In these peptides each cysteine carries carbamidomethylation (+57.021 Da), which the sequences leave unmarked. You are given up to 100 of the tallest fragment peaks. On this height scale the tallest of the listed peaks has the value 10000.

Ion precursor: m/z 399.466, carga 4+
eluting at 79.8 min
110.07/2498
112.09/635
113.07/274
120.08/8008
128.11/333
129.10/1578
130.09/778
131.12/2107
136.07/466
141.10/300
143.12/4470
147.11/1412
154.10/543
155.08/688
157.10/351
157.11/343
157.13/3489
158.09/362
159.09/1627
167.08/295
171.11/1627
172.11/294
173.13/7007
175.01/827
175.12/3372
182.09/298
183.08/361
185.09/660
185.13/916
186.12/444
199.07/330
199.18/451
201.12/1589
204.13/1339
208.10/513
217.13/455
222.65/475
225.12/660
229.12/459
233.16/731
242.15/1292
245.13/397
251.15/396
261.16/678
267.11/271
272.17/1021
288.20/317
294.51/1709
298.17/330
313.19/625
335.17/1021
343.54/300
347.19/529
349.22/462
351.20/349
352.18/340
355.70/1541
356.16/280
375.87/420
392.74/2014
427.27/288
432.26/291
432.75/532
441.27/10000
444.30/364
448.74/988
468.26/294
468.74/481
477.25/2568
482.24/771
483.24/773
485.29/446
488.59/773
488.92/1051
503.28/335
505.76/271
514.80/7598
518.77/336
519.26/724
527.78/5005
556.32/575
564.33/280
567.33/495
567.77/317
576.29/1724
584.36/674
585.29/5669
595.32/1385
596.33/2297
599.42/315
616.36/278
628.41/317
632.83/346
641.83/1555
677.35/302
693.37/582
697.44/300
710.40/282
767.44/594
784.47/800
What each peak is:
mz,ion
175.12,y1
444.30,y3
222.65,y3++
710.40,y5
355.70,y5++
448.74,y6++
477.25,y7++
527.78,y8++
352.18,y8+++
585.29,y9++
641.83,y10++
677.35,y11++
242.15,b2
313.19,b3
157.11,y1-H2O
158.09,y1-NH3
427.27,y3-NH3
556.32,y4-NH3
693.37,y5-NH3
347.19,y5-NH3++
468.74,y7-NH3++
518.77,y8-H2O++
519.26,y8-NH3++
225.12,b2-NH3
110.07,immonium H
112.09,immonium R-NH3
159.09,immonium W
Suggested sequence: LQALDTGWHELRR (confidence 0.99)
Share of listed intensity explained: 28%
Bonds covered: 9 of 12
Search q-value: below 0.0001
Protein match: Spectrin beta chain (SPTBN2, A0A671YL46)
Neutral mass: 1593.835 Da
Order not fixed by the main ion series: L1-Q2, H9-E10, L11-R12

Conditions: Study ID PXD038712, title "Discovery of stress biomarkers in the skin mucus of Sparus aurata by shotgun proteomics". Species of origin: Sparus aurata. Sample conditions: material: skin mucus; treatment: hypoxia. The digestion used trypsin. Spectra were acquired on Q Exactive.